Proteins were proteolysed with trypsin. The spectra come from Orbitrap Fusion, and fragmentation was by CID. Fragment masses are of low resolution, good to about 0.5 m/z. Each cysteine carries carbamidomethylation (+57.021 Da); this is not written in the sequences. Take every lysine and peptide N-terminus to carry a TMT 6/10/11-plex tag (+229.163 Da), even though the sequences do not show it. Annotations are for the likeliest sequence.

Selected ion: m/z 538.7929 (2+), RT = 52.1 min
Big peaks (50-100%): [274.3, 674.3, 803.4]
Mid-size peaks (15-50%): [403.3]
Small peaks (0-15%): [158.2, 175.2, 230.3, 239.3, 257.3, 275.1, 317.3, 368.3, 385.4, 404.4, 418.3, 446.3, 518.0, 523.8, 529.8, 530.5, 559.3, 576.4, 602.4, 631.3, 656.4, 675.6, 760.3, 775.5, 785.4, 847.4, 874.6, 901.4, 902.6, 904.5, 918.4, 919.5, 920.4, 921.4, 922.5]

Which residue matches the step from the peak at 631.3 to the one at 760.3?
The step is 129.0; glutamate (E) has residue mass 129.0 and matches it.

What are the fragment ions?
175.2 y1; 257.3 y2-NH3; 274.3 y2; 317.3 b1; 385.4 y3-H2O; 403.3 y3; 404.4 y3 isotope; 418.3 a2; 446.3 b2; 529.8 prec-H2O^2+; 559.3 b3; 631.3 y5; 656.4 b4-H2O; 674.3 b4; 760.3 y6; 775.5 a5; 803.4 b5; 902.6 b6

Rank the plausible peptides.
SEIDEVR (confidence 0.99)

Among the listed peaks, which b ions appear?
b1, b2, b3, b4, b5 and b6.

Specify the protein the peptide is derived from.
Vesicle-associated membrane protein 7B (PAPYR_5991, A0ABQ8UK34), residues 130 to 136.